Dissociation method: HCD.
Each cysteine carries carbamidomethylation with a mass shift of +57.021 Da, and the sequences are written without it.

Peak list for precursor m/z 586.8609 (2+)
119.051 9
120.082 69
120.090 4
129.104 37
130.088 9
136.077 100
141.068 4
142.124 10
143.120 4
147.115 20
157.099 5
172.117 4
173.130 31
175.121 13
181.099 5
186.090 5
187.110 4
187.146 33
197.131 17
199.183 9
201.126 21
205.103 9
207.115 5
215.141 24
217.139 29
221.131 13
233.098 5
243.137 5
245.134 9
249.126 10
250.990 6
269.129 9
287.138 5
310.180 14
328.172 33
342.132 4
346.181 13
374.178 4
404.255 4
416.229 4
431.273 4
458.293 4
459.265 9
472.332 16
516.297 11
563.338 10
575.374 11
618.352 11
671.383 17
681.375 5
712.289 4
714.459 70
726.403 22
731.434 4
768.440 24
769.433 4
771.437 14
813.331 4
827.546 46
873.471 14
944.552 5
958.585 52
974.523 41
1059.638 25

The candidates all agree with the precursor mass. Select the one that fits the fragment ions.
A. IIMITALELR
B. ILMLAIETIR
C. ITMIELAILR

C, peptide ITMIELAILR. b and y ions matched to peaks: 2 for A, 2 for B and 9 for C.

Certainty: 0.99
Assigned peaks: y1 at 175.12 | a2 at 187.15 | b2-H2O at 197.13 | b2 at 215.14 | b3-H2O at 328.17 | b3 at 346.18 | internal MIE at 374.18 | a4 at 431.27 | b4 at 459.27 | y4 at 472.33 | y6 at 714.46 | y7 at 827.55 | y8 at 958.59 | y9 at 1059.64